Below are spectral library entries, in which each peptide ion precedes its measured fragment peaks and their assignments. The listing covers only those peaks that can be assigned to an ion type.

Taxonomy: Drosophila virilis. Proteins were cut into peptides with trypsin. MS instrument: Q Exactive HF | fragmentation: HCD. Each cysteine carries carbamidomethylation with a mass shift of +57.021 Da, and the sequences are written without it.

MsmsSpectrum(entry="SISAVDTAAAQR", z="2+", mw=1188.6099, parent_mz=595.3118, masses=[173.129, 989.502, 732.362, 86.097, 617.339, 201.123, 831.424, 902.461, 270.145, 175.118, 445.254], heights=[10000, 5781, 4212, 2492, 2475, 1538, 1503, 1244, 1086, 1029, 897], ion=["a2", "y10", "y7", "imm. L/I", "y6", "b2", "y8", "y9", "b3-18", "y1", "y4"])
Probability correct: 0.99

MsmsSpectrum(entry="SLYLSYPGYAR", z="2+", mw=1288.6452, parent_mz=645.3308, masses=[136.076, 813.392, 563.294, 926.473, 173.129, 1089.549, 364.188, 726.356, 201.124, 249.160, 175.120, 346.178, 277.156], heights=[10000, 8467, 5117, 5068, 4478, 3005, 2942, 2749, 2700, 2076, 2043, 613, 569], ion=["imm. Y", "y7", "y5", "y8", "a2", "y9", "b3", "y6", "b2", "int(LY-28)", "y1", "b3-18", "int(LY)"])
Probability correct: 0.99

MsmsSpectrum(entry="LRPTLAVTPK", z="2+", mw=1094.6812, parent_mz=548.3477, masses=[244.166, 852.531, 129.103, 253.166, 751.483, 539.346, 808.503, 345.214, 147.114, 652.418, 86.097, 826.507, 834.518, 84.081, 426.768, 226.154, 624.421, 581.369, 270.191], heights=[10000, 6044, 4308, 3117, 3099, 2984, 2682, 2310, 1431, 1429, 1372, 1141, 1087, 1059, 893, 826, 757, 746, 739], ion=["y2", "b8", "y1-18", "b2-17", "b7", "parent-18^2", "y8-18", "y3", "y1", "b6", "imm. L/I", "y8", "b8-18", "imm. K-17", "b8^2", "y2-18", "a6", "b5", "b2"])
Probability correct: 0.99